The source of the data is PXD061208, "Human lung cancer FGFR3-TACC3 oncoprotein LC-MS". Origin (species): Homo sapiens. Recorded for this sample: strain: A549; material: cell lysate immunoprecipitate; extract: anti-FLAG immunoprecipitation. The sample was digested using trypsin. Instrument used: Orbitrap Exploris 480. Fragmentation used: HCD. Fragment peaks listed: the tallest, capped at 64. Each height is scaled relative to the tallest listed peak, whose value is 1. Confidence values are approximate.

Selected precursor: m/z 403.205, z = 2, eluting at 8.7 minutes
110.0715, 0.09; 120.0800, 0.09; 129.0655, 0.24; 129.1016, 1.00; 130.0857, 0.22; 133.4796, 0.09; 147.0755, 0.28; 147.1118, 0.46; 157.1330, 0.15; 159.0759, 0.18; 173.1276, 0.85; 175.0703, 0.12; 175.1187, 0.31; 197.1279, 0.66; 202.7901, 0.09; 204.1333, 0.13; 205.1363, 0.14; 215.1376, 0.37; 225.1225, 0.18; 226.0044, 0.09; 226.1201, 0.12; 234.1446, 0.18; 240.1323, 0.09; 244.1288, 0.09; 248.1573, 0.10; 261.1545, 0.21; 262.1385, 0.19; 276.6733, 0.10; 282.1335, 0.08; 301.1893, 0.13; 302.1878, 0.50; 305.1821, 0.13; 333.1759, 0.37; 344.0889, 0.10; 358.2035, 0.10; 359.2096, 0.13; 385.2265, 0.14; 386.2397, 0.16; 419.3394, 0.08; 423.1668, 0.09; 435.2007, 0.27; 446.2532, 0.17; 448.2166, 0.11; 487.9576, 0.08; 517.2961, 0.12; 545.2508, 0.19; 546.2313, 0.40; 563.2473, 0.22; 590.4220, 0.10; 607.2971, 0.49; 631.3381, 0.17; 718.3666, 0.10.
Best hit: SSNAIADK - 0.99
Modified residues: none | Elemental formula: C32H56N10O14 | Theoretical neutral mass: 804.3977 Da | Explained intensity: 28% | Cleavages seen: 6 of 7 | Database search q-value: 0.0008 | Species: Homo sapiens | Neutral mass: 804.395 Da | Residues the ladder does not order: A4-I5
What each peak is:
147.1118  y1
262.1385  y2
333.1759  y3
517.2961  y5
631.3381  y6
718.3666  y7
175.0703  b2
129.1016  y1-18
130.0857  y1-17
244.1288  y2-18
147.0755  a2